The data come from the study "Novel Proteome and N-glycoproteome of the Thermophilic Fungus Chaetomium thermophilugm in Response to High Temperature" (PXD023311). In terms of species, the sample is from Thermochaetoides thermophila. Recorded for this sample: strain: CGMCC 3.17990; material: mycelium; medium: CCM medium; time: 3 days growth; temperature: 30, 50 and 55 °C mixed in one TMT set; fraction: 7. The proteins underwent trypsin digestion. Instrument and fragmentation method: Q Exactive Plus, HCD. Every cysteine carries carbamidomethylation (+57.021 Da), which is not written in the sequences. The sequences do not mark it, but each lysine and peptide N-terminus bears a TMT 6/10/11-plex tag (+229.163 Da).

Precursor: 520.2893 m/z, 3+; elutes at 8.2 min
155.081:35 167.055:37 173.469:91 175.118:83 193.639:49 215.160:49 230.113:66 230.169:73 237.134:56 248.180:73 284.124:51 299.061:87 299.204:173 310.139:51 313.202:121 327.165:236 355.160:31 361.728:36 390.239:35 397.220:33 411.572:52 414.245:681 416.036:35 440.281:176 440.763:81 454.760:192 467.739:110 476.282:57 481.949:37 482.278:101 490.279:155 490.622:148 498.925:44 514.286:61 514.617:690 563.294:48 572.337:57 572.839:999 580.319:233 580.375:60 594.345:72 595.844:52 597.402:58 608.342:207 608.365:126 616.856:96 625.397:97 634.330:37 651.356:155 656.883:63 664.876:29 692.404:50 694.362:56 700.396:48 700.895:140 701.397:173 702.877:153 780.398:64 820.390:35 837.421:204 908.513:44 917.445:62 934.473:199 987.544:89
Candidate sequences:
1) RAPAPGEAPRPPN, 0.99
Bond coverage: 8 of 12 | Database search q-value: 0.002 | Organism: Chaetomium thermophilum | Measured neutral mass: 1557.846 Da | Peptide ends: one end was not made by the enzyme | Residues the ladder does not order: A2-A4, P9-R10, P12-N13
Fragment matches: y2 (230.113), y3 (327.165), y5 (580.319), y6 (651.356), y7 (780.398), y8 (837.421), y9 (934.473), y9^2 (467.739), b1^2 (193.639), b4 (625.397), b4^2 (313.202), b5^2 (361.728), b6^2 (390.239), b7 (908.513), b7^2 (454.760), b8^2 (490.279), b10^2 (616.856), y3-17 (310.139), y5-17 (563.294), y6-17 (634.330), y8-17 (820.390), y9-17 (917.445), b2-17 (440.281), b4-17 (608.365), b10-17^2 (608.342), a4 (597.402), prec-18^3 (514.286), prec-17^3 (514.617), PG internal (155.081), PGE internal (284.124), APGE internal (355.160), tag ion (230.169)